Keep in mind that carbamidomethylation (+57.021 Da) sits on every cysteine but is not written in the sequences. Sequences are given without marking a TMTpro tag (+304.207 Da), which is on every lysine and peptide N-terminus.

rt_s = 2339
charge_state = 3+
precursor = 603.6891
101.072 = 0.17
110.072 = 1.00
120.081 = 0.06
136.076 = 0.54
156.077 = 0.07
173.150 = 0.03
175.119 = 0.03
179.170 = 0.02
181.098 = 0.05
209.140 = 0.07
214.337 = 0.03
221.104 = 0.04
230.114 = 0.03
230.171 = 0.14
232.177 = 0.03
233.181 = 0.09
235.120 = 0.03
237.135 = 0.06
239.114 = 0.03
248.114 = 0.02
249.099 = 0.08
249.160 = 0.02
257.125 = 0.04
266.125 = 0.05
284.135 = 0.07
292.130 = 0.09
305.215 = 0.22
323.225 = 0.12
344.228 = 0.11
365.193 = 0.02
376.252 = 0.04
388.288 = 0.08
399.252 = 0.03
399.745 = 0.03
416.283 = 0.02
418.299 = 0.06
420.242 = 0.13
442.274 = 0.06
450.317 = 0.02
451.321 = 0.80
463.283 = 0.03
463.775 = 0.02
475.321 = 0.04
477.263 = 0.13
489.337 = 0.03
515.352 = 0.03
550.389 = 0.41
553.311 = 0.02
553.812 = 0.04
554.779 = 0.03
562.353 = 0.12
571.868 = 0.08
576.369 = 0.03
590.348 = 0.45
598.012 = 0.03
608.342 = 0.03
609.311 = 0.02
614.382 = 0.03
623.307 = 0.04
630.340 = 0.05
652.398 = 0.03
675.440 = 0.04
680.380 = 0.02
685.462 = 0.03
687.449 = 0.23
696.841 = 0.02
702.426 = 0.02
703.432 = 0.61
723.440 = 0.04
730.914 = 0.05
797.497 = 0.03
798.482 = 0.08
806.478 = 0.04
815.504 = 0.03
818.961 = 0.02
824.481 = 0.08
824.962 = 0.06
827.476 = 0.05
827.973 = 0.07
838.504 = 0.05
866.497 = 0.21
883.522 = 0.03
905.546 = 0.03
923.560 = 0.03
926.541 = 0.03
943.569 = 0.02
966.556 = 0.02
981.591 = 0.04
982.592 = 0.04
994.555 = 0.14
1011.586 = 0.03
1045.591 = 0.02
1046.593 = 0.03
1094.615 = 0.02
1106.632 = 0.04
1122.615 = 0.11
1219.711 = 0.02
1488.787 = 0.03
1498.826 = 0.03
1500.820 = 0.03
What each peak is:
y1+: 451.321
y2+: 550.389
y3+: 687.449
y3++: 344.228
y4+: 815.504
y5+: 943.569
y6+: 1106.632
y7+: 1219.711
b1+: 420.242
b2+: 477.263
b3+: 590.348
b4+: 703.432
b5+: 866.497
b6+: 994.555
b7+: 1122.615
b8++: 630.340
y4-H2O+: 797.497
y4-NH3+: 798.482
y4-NH3++: 399.745
y5-NH3+: 926.541
y5-NH3++: 463.775
a3+: 562.353
a4+: 675.440
a5+: 838.504
a6+: 966.556
a7+: 1094.615
parent-NH3+++: 598.012
internal-HV-CO: 209.140
internal-HV: 237.135
internal-QQ: 257.125
internal-QH: 266.125
internal-YQ: 292.130
internal-QHV: 365.193
immonium Q: 101.072
immonium H: 110.072
immonium Y: 136.076
cleaved tag: 305.215
Best candidate: DGILYQQHVK (99%)
Mods: only the fixed ones; Elemental formula: C70[13C]14H135N17[15N]4O22; Protein: Docking protein 3 (DOK3, Q7L591); Residues: 66-75; Stretches of unproven order: none

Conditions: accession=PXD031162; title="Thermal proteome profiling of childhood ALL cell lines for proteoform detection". The sample comes from Homo sapiens. Sample details: material: cells; health: childhood B cell precursor acute lymphoblastic leukemia; extract: soluble protein after heat treatment; fraction: 55. The proteins had been digested by trypsin. Fragmentation: HCD; instrument: Q Exactive HF.